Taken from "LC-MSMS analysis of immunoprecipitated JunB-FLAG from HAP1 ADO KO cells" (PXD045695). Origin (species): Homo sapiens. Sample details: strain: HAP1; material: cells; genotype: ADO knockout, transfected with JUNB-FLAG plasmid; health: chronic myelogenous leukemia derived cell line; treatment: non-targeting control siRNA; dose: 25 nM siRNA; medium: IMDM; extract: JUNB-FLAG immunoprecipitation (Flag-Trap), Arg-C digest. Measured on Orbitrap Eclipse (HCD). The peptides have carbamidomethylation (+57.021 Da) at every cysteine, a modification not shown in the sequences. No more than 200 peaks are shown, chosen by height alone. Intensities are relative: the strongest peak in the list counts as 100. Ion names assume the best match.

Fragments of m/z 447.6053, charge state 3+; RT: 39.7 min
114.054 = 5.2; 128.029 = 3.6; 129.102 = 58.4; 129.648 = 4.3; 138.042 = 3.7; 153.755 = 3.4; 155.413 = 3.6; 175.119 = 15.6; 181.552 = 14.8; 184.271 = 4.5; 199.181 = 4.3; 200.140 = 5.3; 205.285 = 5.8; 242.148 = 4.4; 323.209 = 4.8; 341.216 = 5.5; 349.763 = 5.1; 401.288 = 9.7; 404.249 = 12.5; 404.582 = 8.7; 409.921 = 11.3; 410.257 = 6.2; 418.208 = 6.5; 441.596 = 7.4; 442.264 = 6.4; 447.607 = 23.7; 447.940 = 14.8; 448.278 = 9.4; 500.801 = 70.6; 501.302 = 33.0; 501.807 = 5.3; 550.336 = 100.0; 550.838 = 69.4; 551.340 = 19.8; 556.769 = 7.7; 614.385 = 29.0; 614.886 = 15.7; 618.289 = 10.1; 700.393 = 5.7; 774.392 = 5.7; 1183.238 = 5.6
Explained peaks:
114.054	b1
175.119	y1
242.148	b2
323.209	b3-H2O
341.216	b3
401.288	y3
404.249	b7-H2O²⁺
409.921	y10³⁺
410.257	y10³⁺ 13C
441.596	p-H2O³⁺
447.607	p³⁺
447.940	p³⁺ 13C
448.278	p³⁺ 13C2
500.801	y8²⁺
501.302	y8²⁺ 13C
501.807	y8²⁺ 13C2
550.336	y9²⁺
550.838	y9²⁺ 13C
551.340	y9²⁺ 13C2
614.385	y10²⁺
614.886	y10²⁺ 13C
Candidate: (ac)-AKVNITRDLIR
Confidence: confident
Elemental formula: C58H105N19O17
Precursor mass error: +0.4 ppm
Explained intensity: 73%
Residues the ladder does not order: N4-D8